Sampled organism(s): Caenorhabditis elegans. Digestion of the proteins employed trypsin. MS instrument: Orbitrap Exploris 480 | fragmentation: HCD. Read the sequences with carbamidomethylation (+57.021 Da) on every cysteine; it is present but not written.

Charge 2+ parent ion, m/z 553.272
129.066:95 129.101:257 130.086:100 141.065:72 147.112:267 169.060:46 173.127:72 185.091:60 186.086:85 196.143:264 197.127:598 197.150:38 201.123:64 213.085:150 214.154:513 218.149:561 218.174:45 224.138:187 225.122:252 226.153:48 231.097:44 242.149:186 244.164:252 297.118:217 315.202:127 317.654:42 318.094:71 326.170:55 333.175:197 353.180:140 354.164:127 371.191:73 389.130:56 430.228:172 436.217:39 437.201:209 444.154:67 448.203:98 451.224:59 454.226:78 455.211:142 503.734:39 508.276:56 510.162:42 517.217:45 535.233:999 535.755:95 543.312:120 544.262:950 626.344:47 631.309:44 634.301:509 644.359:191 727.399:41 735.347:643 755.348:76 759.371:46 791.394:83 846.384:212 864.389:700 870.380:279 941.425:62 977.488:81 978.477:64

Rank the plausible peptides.
#1 QLETVSDDAK, probability 99%

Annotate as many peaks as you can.
y1: 147.112
y2: 218.149
y3: 333.175
y4: 448.203
y5: 535.233
y6: 634.301
y6^2+: 317.654
y7: 735.347
y8: 864.389
b2: 242.149
b3: 371.191
y1-H2O: 129.101
y1-NH3: 130.086
y2-NH3: 201.123
y5-H2O: 517.217
y8-H2O: 846.384
b2-H2O: 224.138
b2-NH3: 225.122
b3-H2O: 353.180
b3-NH3: 354.164
b4-H2O: 454.226
b4-NH3: 455.211
b7-H2O: 755.348
b8-H2O: 870.380
b9-H2O: 941.425
a2: 214.154
prec-H2O^2+: 544.262
ET-H2O internal: 213.085
ET internal: 231.097
SDD internal: 318.094
SDDA internal: 389.130

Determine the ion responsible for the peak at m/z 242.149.
m/z 242.149 is b2: the first 2 residues (QL), charge 1+.